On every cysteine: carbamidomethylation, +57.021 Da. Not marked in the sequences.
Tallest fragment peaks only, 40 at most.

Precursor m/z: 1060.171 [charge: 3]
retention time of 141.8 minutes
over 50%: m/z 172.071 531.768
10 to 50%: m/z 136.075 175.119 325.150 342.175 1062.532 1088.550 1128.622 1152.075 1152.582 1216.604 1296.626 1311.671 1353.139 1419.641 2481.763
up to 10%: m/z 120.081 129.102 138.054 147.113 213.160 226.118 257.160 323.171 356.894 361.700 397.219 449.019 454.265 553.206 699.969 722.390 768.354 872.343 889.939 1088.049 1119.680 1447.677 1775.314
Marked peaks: 175.119 -> y_1, 722.390 -> y_5, 361.700 -> y_5^2, 1062.532 -> y_9, 531.768 -> y_9^2, 768.354 -> y_13^2, 1088.550 -> y_19^2, 1152.582 -> y_20^2, 1216.604 -> y_21^2, 1296.626 -> y_22^2, 1447.677 -> y_25^2, 172.071 -> b_2, 342.175 -> b_4, 325.150 -> b_4-NH3, 257.160 -> a_3, 226.118 -> internal PGA, 136.075 -> immonium Y
Hits:
#1 GNLGMNCQQALQ[Deamidated]TLIQETDPGADYRIDR: 40%
#2 GNLGMNCQ[Deamidated]QALQTLIQETDPGADYRIDR: 25%
#3 GNLGMNCQQ[Deamidated]ALQTLIQETDPGADYRIDR: 20%
Protein match: Golgi apparatus protein 1 (GLG1, Q92896)

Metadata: Sample: Homo sapiens. The sample: method: strong cation exchange fractionation; extract: strong cation exchange peptide fraction; fraction: SCX fraction 5. Proteins were proteolysed with trypsin. The spectra were recorded with HCD fragmentation.